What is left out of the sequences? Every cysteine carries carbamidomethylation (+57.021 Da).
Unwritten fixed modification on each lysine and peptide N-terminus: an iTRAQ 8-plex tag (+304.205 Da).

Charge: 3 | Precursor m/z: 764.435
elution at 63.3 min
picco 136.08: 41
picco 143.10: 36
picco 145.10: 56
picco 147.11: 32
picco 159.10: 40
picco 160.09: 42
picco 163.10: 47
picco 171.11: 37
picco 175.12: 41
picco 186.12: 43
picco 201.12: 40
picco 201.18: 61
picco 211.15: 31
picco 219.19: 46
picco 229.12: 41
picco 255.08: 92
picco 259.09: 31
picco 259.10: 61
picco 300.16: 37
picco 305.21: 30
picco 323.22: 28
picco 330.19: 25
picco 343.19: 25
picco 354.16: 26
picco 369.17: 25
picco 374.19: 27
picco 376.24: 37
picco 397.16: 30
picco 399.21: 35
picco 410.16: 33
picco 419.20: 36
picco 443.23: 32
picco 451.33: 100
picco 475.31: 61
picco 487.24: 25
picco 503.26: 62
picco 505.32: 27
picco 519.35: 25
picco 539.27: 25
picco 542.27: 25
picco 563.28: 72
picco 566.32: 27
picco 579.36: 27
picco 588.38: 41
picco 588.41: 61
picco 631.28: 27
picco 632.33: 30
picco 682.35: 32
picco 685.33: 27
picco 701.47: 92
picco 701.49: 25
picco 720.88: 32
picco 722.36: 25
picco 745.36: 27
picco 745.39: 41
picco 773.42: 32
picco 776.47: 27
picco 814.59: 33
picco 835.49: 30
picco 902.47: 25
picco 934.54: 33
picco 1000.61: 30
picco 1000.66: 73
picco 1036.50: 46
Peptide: AVLLLADLAAYQLENVDR
Match confidence: 0.90
Alternative assignments: none
Modifications: only the fixed ones; Molecular formula: C96[13C]7H171N26[15N]O31; Monoisotopic mass: 2290.2840 Da; Backbone bonds with an ion: 8 of 17; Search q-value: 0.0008; Precursor neutral mass: 2290.283 Da; Order not fixed by the main ion series: L5-A10, Y11-Q12, L13-E14, N15-D17
Annotated peaks: 136.08 is immonium Y, 175.12 is y1, 305.21 is intact tag, 376.24 is b1, 475.31 is b2, 503.26 is y4, 588.41 is b3, 701.49 is b4, 745.39 is y6, 1036.50 is y8

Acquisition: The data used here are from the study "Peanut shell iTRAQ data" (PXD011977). The sample was sourced from Arachis hypogaea. Sample conditions: run type: fraction series; material: shell; extract: high-pH reversed-phase peptide fraction; itraq channels: mixed treatment conditions. The sample was digested using trypsin. The mass spectrometer used for acquisition was TripleTOF 5600.